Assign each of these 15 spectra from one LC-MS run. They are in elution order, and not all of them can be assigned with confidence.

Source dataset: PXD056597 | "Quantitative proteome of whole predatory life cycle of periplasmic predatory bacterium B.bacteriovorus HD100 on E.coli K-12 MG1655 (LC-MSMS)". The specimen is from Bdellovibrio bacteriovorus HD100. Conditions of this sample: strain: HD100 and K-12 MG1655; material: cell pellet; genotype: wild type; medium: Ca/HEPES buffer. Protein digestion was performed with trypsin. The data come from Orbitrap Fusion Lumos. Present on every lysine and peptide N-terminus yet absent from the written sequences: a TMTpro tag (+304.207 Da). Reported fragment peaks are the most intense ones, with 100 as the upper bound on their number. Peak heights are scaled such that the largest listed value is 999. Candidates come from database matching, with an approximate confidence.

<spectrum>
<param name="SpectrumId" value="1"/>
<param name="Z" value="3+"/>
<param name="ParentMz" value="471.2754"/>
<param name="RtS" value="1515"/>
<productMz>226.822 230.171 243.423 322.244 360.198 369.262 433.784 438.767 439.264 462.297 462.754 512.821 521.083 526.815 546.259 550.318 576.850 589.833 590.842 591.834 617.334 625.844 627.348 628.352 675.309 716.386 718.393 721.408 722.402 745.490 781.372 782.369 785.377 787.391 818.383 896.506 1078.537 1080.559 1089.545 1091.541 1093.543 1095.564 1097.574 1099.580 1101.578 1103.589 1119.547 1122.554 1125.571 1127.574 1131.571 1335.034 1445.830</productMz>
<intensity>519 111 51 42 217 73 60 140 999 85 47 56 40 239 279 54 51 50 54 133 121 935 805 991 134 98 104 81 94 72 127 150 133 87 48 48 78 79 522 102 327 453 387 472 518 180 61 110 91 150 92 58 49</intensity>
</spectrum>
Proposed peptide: KEGEQGR
Assignment confidence: probable
Calculated monoisotopic mass: 1410.8076 Da
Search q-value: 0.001
Species: Bdellovibrio bacteriovorus
Residues the ladder does not order: G6-R7
Assignments: y3 = 360.20, y5 = 546.26, y6 = 675.31, b1++ = 369.26, b2++ = 433.78, b3++ = 462.30, b4++ = 526.82, b5++ = 590.84

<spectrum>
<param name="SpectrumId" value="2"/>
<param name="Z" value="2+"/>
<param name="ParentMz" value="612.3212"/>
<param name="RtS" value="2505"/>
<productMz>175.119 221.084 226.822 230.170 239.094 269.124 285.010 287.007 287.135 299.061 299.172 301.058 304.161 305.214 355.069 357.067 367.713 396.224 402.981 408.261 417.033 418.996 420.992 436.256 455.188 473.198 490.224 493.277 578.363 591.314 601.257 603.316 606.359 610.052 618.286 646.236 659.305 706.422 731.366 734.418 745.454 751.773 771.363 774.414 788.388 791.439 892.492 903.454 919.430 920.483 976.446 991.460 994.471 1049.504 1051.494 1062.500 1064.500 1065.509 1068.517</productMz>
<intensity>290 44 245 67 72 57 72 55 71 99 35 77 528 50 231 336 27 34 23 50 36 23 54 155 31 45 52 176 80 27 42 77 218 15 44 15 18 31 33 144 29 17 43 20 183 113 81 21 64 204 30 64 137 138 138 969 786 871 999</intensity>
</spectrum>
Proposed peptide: MGLQGEER
Assignment confidence: secure
Calculated monoisotopic mass: 1222.6301 Da
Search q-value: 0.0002
Species: Bdellovibrio bacteriovorus
Residues the ladder does not order: none
Assignments: y1 = 175.12, y2 = 304.16, y4 = 490.22, y5 = 618.29, y6 = 731.37, y7 = 788.39, b1 = 436.26, b2 = 493.28, b3 = 606.36, b4 = 734.42, b5 = 791.44, b6 = 920.48, y2-NH3 = 287.14, y4-NH3 = 473.20, y5-NH3 = 601.26, y7-NH3 = 771.36, b5-NH3 = 774.41, b6-NH3 = 903.45, a1 = 408.26, a3 = 578.36, a4 = 706.42, a6 = 892.49, parent-H2O++ = 603.32, internal-GLQ = 299.17, cleaved tag = 305.21

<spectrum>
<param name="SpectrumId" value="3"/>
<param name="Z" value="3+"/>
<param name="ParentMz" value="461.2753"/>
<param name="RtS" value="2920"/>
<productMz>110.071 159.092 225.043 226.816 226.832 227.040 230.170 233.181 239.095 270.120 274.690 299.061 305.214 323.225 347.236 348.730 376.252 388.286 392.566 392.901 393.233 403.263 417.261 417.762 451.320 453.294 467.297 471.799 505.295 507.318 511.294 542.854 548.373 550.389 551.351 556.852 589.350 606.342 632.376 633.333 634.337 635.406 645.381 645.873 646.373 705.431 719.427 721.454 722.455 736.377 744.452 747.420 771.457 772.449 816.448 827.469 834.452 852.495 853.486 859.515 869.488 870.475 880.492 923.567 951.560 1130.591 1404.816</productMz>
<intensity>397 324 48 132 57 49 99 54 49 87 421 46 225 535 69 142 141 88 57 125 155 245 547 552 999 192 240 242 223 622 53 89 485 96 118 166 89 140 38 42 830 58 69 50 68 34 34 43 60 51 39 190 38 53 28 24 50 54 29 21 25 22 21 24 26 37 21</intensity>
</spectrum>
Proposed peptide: AEELSPK
Assignment confidence: secure
Calculated monoisotopic mass: 1380.8110 Da
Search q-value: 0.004
Species: Bdellovibrio bacteriovorus
Residues the ladder does not order: none
Assignments: y1 = 451.32, y2 = 548.37, y2++ = 274.69, y3 = 635.41, b1 = 376.25, b2 = 505.30, b3 = 634.34, b4 = 747.42, b5 = 834.45, y5-H2O = 859.52, b5-H2O = 816.45, a3 = 606.34, a4 = 719.43, cleaved tag = 305.21

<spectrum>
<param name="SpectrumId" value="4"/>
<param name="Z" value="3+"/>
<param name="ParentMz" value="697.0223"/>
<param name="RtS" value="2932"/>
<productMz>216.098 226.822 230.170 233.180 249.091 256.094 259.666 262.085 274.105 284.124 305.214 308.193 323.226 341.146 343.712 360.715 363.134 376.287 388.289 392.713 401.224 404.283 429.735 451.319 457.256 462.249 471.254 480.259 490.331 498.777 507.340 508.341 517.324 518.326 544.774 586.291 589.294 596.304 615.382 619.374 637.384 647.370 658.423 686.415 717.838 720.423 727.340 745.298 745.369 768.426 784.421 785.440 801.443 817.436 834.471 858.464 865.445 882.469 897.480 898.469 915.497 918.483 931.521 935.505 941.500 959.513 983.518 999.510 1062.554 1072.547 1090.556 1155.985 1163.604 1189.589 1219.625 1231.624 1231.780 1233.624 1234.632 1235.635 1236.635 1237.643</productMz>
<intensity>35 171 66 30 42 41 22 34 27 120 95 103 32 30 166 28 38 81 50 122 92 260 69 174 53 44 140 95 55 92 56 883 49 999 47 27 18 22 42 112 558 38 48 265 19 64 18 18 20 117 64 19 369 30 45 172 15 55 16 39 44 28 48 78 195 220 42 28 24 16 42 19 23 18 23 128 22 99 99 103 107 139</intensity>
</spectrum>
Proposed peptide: VNPADGTM[+15.9949]TNMEGK
Assignment confidence: uncertain
Alternatives: VNPADGTMTNM[+15.9949]EGK, uncertain
The doubt is over which residue is modified.
Species: Bdellovibrio bacteriovorus
Assignments, taking the likeliest candidate: y1 = 451.32, y2 = 508.34, y3 = 637.38, y4 = 768.43, y5 = 882.47, y6 = 983.52, b1 = 404.28, b2 = 518.33, b3 = 615.38, b4 = 686.42, b5 = 801.44, b6 = 858.46, b7 = 959.51, y3-H2O = 619.37, y5-NH3 = 865.45, b5-NH3 = 784.42, b7-H2O = 941.50, b9-H2O = 1189.59, a1 = 376.29, a2 = 490.33, a4 = 658.42, a7 = 931.52, internal-TN = 216.10, internal-TM[+15.9949] = 249.09, internal-DGT-H2O = 256.09, internal-DGT = 274.11, internal-PAD = 284.12, internal-PADG = 341.15, internal-M[+15.9949]TN = 363.13, cleaved tag = 305.21

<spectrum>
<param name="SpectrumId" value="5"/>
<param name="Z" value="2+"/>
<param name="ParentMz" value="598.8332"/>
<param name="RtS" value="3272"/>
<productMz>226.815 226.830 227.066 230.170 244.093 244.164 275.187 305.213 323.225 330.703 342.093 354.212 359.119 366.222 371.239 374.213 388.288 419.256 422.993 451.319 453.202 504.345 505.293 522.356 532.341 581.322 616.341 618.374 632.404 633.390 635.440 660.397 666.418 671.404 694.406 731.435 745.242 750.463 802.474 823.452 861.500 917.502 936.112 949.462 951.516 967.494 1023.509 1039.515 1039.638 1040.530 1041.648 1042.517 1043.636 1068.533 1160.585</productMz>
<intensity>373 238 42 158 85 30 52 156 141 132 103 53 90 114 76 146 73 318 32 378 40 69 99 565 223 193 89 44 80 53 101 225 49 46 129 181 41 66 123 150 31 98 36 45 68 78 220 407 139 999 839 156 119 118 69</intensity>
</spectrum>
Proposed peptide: FEIEQAR
Assignment confidence: favoured
Assignments: y3 = 374.21, y5 = 616.34, b2 = 581.32, b3 = 694.41, b4 = 823.45, b5 = 951.52, a3 = 666.42, cleaved tag = 305.21

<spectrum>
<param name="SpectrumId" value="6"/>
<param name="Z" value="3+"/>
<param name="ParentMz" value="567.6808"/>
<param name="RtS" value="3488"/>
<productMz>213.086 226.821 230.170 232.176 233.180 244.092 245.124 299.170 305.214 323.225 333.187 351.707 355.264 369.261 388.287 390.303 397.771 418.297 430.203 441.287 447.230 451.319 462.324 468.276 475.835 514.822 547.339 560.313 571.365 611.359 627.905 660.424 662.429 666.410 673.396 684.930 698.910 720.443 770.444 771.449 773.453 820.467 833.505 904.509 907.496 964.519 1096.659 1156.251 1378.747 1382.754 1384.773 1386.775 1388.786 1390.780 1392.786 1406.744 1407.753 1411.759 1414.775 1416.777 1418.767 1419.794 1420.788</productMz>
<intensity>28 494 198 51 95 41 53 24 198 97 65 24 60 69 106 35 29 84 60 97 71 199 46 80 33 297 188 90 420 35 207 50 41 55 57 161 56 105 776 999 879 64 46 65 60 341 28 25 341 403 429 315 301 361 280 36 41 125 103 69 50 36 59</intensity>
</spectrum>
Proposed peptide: KGSFLINASR
Assignment confidence: secure
Calculated monoisotopic mass: 1700.0230 Da
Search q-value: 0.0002
Species: Bdellovibrio bacteriovorus
Residues the ladder does not order: S9-R10
Assignments: y3 = 333.19, y4 = 447.23, y5 = 560.31, y6 = 673.40, y7 = 820.47, y8 = 907.50, y9 = 964.52, b1++ = 369.26, b2++ = 397.77, b3++ = 441.29, b4++ = 514.82, b5++ = 571.37, b6++ = 627.91, b7++ = 684.93, b8++ = 720.44, y2-NH3 = 245.12, y4-NH3 = 430.20, internal-INA = 299.17, cleaved tag = 305.21

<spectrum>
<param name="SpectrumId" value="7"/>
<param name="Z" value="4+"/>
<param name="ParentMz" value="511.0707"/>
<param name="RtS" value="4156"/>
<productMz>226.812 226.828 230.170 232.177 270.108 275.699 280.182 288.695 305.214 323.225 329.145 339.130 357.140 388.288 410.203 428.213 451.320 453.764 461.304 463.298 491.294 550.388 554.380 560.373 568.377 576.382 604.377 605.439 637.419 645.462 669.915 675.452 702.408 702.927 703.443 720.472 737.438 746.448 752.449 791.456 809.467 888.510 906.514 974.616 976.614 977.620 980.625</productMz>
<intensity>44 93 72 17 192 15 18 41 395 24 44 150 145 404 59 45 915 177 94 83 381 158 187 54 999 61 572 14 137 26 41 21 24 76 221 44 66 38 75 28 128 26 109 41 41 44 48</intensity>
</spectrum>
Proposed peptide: WLVKPGDSVK
Assignment confidence: secure
Calculated monoisotopic mass: 2040.2553 Da
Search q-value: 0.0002
Species: Bdellovibrio bacteriovorus
Residues the ladder does not order: none
Assignments: y1 = 451.32, y2 = 550.39, y2++ = 275.70, y3 = 637.42, y4 = 752.45, y5 = 809.47, y6 = 906.51, y6++ = 453.76, y7++ = 669.92, b1 = 491.29, b2 = 604.38, b3 = 703.44, b4++ = 568.38, b7++ = 702.93, b8++ = 746.45, y5-H2O = 791.46, y6-H2O = 888.51, b8-H2O++ = 737.44, a1 = 463.30, a2 = 576.38, a3 = 675.45, internal-PGD = 270.11, internal-PGDS = 357.14, internal-LVK = 645.46, internal-KPGD = 702.41, cleaved tag = 305.21

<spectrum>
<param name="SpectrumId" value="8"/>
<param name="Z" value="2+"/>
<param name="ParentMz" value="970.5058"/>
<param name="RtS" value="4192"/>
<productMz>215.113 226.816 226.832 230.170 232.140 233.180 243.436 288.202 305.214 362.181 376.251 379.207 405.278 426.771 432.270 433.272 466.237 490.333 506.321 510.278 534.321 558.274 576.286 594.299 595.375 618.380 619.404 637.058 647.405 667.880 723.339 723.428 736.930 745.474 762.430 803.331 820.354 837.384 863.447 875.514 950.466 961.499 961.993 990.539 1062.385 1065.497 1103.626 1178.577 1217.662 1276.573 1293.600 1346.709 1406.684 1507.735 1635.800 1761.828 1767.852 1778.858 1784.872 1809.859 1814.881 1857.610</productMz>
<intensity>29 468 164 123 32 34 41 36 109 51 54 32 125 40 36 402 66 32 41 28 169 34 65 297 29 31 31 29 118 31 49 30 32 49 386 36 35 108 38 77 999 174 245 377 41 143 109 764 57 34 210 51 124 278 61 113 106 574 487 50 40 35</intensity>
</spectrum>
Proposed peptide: QTIDLDINEQSFGR
Assignment confidence: uncertain
Alternatives: QTLDLDINEQSFGR, uncertain
The sequence fits with Ile and with Leu.
Assignments, taking the likeliest candidate: y2 = 232.14, y3 = 379.21, y4 = 466.24, y5 = 594.30, y6 = 723.34, y7 = 837.38, y8 = 950.47, y9 = 1065.50, y10 = 1178.58, y11 = 1293.60, y12 = 1406.68, y13 = 1507.74, b1 = 433.27, b2 = 534.32, b3 = 647.41, b4 = 762.43, b5 = 875.51, b6 = 990.54, b7 = 1103.63, b8 = 1217.66, b9 = 1346.71, y2-NH3 = 215.11, y3-NH3 = 362.18, y5-H2O = 576.29, y7-NH3 = 820.35, y11-NH3 = 1276.57, a1 = 405.28, a2 = 506.32, a3 = 619.40, parent-H2O++ = 961.50, parent-NH3++ = 961.99, cleaved tag = 305.21

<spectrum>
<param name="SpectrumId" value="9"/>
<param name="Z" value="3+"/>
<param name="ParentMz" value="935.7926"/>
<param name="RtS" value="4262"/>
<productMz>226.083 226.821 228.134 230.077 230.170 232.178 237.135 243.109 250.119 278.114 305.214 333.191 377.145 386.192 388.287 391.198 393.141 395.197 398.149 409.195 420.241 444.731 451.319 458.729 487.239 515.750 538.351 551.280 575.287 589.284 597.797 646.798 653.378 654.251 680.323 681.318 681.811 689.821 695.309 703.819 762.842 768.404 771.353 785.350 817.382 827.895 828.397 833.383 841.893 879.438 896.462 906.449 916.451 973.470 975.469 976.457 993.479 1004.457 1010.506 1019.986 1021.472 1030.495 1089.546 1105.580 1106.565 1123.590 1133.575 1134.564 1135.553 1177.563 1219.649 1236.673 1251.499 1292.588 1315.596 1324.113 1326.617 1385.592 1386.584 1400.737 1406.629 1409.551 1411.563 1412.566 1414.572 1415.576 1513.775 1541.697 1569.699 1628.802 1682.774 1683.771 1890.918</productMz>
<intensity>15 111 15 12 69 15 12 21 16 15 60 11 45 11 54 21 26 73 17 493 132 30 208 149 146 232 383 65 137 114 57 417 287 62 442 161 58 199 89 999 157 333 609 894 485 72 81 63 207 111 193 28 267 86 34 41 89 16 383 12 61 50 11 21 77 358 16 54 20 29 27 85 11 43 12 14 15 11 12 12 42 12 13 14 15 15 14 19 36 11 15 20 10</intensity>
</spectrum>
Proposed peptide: DMEH[+15.9949]VGGFDNFILNQDDSK
Assignment confidence: favoured
Alternatives: DM[+15.9949]EHVGGFDNFILNQDDSK, outside chance
The doubt is over which residue is modified.
Species: Bdellovibrio bacteriovorus
Assignments, taking the likeliest candidate: y1 = 451.32, y2 = 538.35, y3 = 653.38, y4 = 768.40, y5 = 896.46, y6 = 1010.51, y7 = 1123.59, y8 = 1236.67, b1 = 420.24, b2 = 551.28, b3 = 680.32, b4 = 833.38, b11 = 1569.70, b11++ = 785.35, b12 = 1682.77, b12++ = 841.89, y5-NH3 = 879.44, y6-NH3 = 993.48, y7-H2O = 1105.58, y7-NH3 = 1106.57, y8-NH3 = 1219.65, a11 = 1541.70, internal-LN = 228.13, internal-DN = 230.08, internal-NQ = 243.11, internal-FDN = 377.15, cleaved tag = 305.21, b12 M+1 = 1683.77

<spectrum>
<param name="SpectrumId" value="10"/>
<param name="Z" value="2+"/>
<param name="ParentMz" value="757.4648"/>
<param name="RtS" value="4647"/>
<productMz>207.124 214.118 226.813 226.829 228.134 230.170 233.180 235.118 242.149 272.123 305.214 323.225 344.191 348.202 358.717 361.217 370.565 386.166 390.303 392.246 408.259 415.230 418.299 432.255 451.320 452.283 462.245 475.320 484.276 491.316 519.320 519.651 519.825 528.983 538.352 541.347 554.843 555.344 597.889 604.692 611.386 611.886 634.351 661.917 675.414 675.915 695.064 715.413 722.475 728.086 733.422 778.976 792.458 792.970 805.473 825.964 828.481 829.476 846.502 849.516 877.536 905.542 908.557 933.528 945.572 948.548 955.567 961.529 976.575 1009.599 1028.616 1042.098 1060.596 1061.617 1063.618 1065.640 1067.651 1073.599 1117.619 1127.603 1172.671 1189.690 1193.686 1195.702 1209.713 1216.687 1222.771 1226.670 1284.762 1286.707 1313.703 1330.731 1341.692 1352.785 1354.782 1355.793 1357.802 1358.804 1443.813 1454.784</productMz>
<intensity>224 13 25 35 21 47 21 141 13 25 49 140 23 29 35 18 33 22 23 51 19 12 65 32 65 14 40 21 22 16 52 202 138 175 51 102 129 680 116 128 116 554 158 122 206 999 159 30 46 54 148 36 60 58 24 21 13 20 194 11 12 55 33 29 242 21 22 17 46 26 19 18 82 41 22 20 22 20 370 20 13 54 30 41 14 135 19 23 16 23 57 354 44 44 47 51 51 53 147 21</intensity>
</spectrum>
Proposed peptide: SLTWLASK
Assignment confidence: probable
Calculated monoisotopic mass: 1512.9161 Da
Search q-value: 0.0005
Species: Bdellovibrio bacteriovorus
Residues the ladder does not order: none
Assignments: y1 = 451.32, y2 = 538.35, y4 = 722.48, y5 = 908.56, y6 = 1009.60, b1 = 392.25, b4 = 792.46, b5 = 905.54, b6 = 976.58, b7 = 1063.62, cleaved tag = 305.21

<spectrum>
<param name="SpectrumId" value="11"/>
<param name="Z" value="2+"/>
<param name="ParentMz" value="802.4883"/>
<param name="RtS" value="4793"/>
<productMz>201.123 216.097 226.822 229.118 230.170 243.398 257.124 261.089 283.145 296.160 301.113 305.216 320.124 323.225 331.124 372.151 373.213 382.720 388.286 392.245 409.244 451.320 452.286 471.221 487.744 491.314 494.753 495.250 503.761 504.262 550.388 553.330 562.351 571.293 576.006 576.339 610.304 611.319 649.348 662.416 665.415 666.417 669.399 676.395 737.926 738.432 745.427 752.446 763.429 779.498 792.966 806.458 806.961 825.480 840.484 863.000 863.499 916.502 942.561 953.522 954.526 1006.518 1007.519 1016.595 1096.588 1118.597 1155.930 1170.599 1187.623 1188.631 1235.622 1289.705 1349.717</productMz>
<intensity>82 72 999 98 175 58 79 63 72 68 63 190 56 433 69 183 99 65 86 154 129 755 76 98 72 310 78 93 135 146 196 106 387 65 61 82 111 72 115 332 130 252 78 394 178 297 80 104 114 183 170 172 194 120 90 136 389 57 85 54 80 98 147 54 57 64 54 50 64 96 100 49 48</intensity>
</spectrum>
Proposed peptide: FTLIYPNK
Assignment confidence: probable
Calculated monoisotopic mass: 1602.9631 Da
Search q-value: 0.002
Species: Bdellovibrio bacteriovorus
Residues the ladder does not order: P6-N7
Assignments: y1 = 451.32, y3 = 662.42, y4 = 825.48, b1 = 452.29, b2 = 553.33, b3 = 666.42, b4 = 779.50, b5 = 942.56, cleaved tag = 305.22
Further peaks fit a co-eluting peptide: SVANSQDIDLVVDANAVAYNSSDVK (4+, m/z 801.42): b2 = 491.31, y2 = 550.39, b3 = 562.35, y3 = 665.42, b4 = 676.40, y4 = 752.45, b5 = 763.43, y6 = 953.52, b7 = 1006.52, y8 = 1187.62

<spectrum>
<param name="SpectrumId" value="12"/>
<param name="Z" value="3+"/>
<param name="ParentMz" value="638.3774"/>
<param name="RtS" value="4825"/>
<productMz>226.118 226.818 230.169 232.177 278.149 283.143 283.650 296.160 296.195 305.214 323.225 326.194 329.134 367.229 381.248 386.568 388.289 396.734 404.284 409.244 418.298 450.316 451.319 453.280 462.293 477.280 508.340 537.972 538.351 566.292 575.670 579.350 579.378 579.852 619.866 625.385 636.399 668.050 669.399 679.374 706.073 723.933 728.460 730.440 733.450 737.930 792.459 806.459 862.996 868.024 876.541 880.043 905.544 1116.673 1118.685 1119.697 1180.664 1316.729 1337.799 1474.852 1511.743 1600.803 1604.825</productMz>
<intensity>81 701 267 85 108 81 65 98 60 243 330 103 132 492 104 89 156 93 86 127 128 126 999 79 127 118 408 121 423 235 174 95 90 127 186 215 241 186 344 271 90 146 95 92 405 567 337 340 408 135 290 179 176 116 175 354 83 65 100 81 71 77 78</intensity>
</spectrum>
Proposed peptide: M[+15.9949]NLILFGAPGAGK
Assignment confidence: secure
Calculated monoisotopic mass: 1912.1101 Da
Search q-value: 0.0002
Species: Bdellovibrio bacteriovorus
Residues the ladder does not order: M1-N2, F6-A8
Assignments: y1 = 451.32, y2 = 508.34, y3 = 579.38, y4 = 636.40, y5 = 733.45, y5++ = 367.23, b2 = 566.29, b3 = 679.37, b4 = 792.46, b5 = 905.54, b8 = 1180.66, b4-CH4SO = 728.46, b8-CH4SO = 1116.67, b10-H2O = 1316.73, internal-GAP = 226.12, cleaved tag = 305.21

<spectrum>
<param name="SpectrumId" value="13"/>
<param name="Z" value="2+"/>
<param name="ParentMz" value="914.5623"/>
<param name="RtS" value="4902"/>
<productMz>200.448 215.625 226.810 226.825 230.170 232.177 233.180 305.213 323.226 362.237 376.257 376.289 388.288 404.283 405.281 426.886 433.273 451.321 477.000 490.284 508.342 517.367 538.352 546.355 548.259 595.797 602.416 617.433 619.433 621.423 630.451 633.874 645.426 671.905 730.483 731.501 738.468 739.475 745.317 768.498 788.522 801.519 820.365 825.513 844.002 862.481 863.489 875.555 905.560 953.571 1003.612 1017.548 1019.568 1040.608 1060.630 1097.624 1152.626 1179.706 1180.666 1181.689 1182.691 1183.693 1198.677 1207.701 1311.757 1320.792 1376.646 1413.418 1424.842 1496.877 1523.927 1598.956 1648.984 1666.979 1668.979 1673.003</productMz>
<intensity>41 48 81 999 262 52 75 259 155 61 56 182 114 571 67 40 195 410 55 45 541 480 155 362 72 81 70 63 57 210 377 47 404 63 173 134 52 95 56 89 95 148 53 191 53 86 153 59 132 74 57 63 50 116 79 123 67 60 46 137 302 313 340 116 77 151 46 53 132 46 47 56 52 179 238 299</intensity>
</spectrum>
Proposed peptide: VLITGSQGFLGK
Assignment confidence: secure
Calculated monoisotopic mass: 1827.1115 Da
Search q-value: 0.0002
Species: Bdellovibrio bacteriovorus
Residues the ladder does not order: none
Assignments: y1 = 451.32, y2 = 508.34, y3 = 621.42, y4 = 768.50, y5 = 825.51, y6 = 953.57, y7 = 1040.61, y8 = 1097.62, y9 = 1198.68, y10 = 1311.76, y11 = 1424.84, b1 = 404.28, b2 = 517.37, b3 = 630.45, b4 = 731.50, b5 = 788.52, b6 = 875.56, b7 = 1003.61, b8 = 1060.63, b9 = 1207.70, b10 = 1320.79, y9-H2O = 1180.67, a1 = 376.29, a9 = 1179.71, parent-H2O++ = 905.56, cleaved tag = 305.21
Further peaks fit a co-eluting peptide: GALVPFAQSLSK (2+, m/z 913.56): b2 = 433.27, y2 = 538.35, b3 = 546.36, b4 = 645.43, y4 = 738.47, y8 = 1181.69

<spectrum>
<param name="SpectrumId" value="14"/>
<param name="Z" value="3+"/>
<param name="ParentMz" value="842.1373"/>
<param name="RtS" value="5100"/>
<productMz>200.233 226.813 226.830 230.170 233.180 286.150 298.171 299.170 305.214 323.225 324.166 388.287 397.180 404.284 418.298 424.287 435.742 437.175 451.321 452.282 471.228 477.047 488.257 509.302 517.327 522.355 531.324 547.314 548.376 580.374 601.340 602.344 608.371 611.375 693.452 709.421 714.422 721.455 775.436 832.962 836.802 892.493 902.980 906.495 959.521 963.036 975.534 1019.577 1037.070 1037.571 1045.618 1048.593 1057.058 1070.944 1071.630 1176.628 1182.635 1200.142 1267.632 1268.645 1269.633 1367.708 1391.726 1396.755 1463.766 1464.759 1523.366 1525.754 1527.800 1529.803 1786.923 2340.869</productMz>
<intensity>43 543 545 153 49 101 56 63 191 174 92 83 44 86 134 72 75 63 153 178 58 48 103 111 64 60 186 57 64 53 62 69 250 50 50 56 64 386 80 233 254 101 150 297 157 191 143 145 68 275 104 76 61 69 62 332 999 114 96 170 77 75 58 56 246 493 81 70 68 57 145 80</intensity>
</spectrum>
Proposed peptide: FGVLPSRPVYENFLLGQQR
Assignment confidence: secure
Calculated monoisotopic mass: 2523.3923 Da
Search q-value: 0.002
Species: Bdellovibrio bacteriovorus
Residues the ladder does not order: P5-R7, P8-V9, Y10-E11, N12-F13, G16-R19
Assignments: y4 = 488.26, y5 = 601.34, y6 = 714.42, y8 = 975.53, y10 = 1267.63, y12 = 1463.77, y18++ = 1037.07, b1 = 452.28, b2 = 509.30, b3 = 608.37, b4 = 721.46, b7++ = 531.32, b11++ = 775.44, y2-NH3 = 286.15, y4-NH3 = 471.23, y15-NH3 = 1786.92, a1 = 424.29, a3 = 580.37, internal-LGQ = 299.17, cleaved tag = 305.21

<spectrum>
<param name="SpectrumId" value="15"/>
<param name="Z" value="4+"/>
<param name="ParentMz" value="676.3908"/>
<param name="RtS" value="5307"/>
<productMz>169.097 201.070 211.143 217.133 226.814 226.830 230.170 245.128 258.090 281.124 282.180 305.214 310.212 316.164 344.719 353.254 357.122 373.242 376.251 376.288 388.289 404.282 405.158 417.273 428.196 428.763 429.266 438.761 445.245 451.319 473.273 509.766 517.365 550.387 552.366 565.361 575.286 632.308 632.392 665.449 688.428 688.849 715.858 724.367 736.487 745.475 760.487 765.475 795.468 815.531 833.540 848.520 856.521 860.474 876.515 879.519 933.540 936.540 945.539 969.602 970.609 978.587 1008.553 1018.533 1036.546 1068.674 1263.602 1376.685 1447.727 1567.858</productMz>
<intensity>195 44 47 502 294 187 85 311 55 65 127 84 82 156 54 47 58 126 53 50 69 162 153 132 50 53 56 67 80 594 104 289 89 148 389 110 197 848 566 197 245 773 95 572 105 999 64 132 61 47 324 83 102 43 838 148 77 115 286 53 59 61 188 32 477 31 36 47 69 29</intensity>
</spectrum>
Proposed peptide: AHTFQEMNLAPVLLPALTK
Assignment confidence: secure
Calculated monoisotopic mass: 2701.5486 Da
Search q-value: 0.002
Species: Bdellovibrio bacteriovorus
Residues the ladder does not order: H2-Q5, P11-L14
Assignments: y1 = 451.32, y2 = 552.37, y3 = 665.45, y4 = 736.49, y5 = 833.54, y5++ = 417.27, b1 = 376.25, b5++ = 445.25, b6 = 1018.53, b6++ = 509.77, b7++ = 575.29, b8 = 1263.60, b8++ = 632.31, b9 = 1376.69, b9++ = 688.85, b10 = 1447.73, b10++ = 724.37, y5-H2O = 815.53, b10-NH3++ = 715.86, internal-LAP = 282.18, internal-PVL = 310.21, cleaved tag = 305.21